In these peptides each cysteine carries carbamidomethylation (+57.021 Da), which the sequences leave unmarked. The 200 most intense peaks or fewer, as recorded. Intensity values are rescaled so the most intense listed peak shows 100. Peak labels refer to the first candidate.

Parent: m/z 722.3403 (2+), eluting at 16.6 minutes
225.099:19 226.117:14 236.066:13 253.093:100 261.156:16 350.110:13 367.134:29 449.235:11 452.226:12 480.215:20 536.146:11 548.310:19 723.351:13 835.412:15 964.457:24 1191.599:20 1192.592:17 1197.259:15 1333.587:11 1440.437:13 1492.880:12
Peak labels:
a2	225.099
b2	253.093
y2	261.156
b3-17	350.110
b3	367.134
y4	449.235
a4	452.226
b4	480.215
y5	548.310
y8	835.412
y9	964.457
y11	1191.599
y11 M+1	1192.592
ID: DHNIEATDVSTNK
ID confidence: 0.99
Also possible: none found
Mods: none
Calculated mass: 1442.6638 Da
Error: +1.6 ppm
Matched intensity: 75%
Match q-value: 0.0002

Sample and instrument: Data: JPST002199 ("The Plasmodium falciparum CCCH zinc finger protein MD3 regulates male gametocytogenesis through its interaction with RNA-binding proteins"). Recorded for this sample: organism: Plasmodium falciparum. Proteolysis was carried out with trypsin. These are HCD spectra.